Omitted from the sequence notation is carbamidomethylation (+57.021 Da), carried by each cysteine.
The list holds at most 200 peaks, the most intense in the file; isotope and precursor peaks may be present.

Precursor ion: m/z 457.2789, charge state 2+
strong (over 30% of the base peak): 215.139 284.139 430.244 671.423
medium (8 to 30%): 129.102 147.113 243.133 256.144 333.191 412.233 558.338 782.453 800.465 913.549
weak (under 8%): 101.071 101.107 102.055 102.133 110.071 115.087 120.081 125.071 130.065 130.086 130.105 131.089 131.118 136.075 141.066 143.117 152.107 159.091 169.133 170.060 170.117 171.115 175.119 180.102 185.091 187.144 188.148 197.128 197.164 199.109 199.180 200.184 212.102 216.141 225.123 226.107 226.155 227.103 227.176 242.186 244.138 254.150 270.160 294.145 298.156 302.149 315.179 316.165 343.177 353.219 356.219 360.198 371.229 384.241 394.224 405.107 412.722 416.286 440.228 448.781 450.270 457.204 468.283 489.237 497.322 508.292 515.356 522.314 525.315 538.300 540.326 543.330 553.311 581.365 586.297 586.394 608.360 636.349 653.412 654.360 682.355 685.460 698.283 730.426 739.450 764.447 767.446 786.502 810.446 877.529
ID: LEIKPWK [0.85]; or LELKPWK [0.10]
I/L variants: identical fragment masses.
Modifications: none
Calculated monoisotopic mass: 912.5433 Da
Precursor mass error: -0.0 ppm
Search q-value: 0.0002
Order not fixed by the main ion series: none
Explained peaks under the best match: y1 at 147.113, y2 at 333.191, y3 at 430.244, y4 at 558.338, y5 at 671.423, y6 at 800.465, b2 at 243.133, b3 at 356.219, b5 at 581.365, b6 at 767.446, y1-H2O at 129.102, y1-NH3 at 130.086, y2-H2O at 315.179, y2-NH3 at 316.165, y3-H2O at 412.233, y4-H2O at 540.326, y6-H2O at 782.453, b2-H2O at 225.123, a2 at 215.139, a6 at 739.450, precursor at 913.549, int(KP) at 226.155, int(IK) at 242.186, int(PW-CO) at 256.144, int(PW) at 284.139, int(EIK-H2O) at 353.219, int(EIK) at 371.229, int(EIKP) at 468.283, int(IKPW) at 525.315, immonium K at 101.107, immonium E at 102.055, immonium W at 159.091, y1-H2O 13C at 130.105, y1-NH3 13C at 131.089, a2 13C at 216.141, b2 13C at 244.138

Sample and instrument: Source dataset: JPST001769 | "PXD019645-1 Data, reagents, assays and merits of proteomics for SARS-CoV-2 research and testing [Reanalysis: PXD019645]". Digestion: trypsin. Instrument used: Orbitrap Fusion Lumos.